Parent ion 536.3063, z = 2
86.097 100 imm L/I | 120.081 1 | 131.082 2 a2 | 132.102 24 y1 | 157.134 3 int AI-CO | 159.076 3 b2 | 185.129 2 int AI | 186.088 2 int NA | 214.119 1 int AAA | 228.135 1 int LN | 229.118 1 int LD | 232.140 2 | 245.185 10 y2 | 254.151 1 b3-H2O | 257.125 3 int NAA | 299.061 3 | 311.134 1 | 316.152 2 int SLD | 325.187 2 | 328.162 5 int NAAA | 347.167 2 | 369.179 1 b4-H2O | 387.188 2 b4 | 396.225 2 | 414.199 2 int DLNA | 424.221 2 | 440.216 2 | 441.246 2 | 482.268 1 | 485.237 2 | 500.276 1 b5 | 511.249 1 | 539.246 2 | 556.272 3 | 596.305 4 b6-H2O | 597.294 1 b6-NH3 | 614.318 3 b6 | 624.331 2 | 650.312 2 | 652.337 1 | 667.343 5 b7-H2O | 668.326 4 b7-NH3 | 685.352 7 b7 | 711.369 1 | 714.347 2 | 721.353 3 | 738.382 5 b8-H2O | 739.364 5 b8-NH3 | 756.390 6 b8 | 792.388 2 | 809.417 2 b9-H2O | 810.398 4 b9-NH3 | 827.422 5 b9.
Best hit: ASLDLNAAAIL (99%)
Mods: none; Theoretical neutral mass: 1070.5972 Da; Precursor mass error: +0.8 ppm; Share of listed intensity explained: 84%; Cleavages seen: 8 of 10; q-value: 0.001; Taxon: Sordaria macrospora; Neutral mass: 1070.598 Da; Specificity: one end was not made by the enzyme

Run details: The sample was prepared from Sordaria macrospora. Sample details: strain: R19027 (wild type); genotype: wild type; genome: PRJNA391581; material: mycelium; time: 7 days; medium: BMM liquid medium; method: trypsin digestion, pH 8. Digestion protease: trypsin.